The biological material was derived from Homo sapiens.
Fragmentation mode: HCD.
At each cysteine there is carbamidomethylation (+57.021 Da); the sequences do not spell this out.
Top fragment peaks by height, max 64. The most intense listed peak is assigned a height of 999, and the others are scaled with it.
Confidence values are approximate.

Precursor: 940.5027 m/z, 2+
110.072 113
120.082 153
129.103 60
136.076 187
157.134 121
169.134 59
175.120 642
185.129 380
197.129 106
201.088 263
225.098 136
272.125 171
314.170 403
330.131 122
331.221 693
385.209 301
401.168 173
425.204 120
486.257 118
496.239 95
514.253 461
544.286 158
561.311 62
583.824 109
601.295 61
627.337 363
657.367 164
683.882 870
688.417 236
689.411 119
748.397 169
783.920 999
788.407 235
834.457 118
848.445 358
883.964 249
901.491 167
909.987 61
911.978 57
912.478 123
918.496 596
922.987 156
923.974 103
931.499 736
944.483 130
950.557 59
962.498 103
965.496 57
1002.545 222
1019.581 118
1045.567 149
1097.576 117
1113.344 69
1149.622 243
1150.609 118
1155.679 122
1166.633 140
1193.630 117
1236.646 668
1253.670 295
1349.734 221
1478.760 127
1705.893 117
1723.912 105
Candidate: LAEAEISFTLMLTERR [99%]
Formula: C82H138N22O26S
Calculated monoisotopic mass: 1878.9873 Da
Intensity explained: 76%
From protein: Sphingosine kinase 1 (SPHK1, Q9NYA1)
Protein positions: 42-57
Organism: Homo sapiens
Interpreted peaks: 175.12 y1 +R, 331.22 y2 +R, 561.31 y4 +TE, 1019.58 y8, 1166.63 y9 +F, 583.82 y9²⁺, 1253.67 y10 +S, 683.88 y11²⁺ +I, 748.40 y12²⁺ +E, 783.92 y13²⁺ +A, 848.45 y14²⁺ +E, 883.96 y15²⁺ +A, 185.13 b2 +LA, 314.17 b3 +E, 385.21 b4 +A, 514.25 b5 +E, 627.34 b6 +I, 1705.89 b15, 544.29 y4-NH3, 657.37 y5-NH3, 788.41 y6-NH3, 901.49 y7-NH3, 1002.55 y8-NH3, 1149.62 y9-NH3, 1236.65 y10-NH3, 1349.73 y11-NH3, 1478.76 y12-NH3, 496.24 b5-H2O, 944.48 b9-H2O, 157.13 a2, 486.26 a5, 931.50 parent-H2O²⁺, 201.09 AE internal, 272.13 AEA internal, 330.13 EAE internal, 401.17 AEAE internal, 120.08 F immonium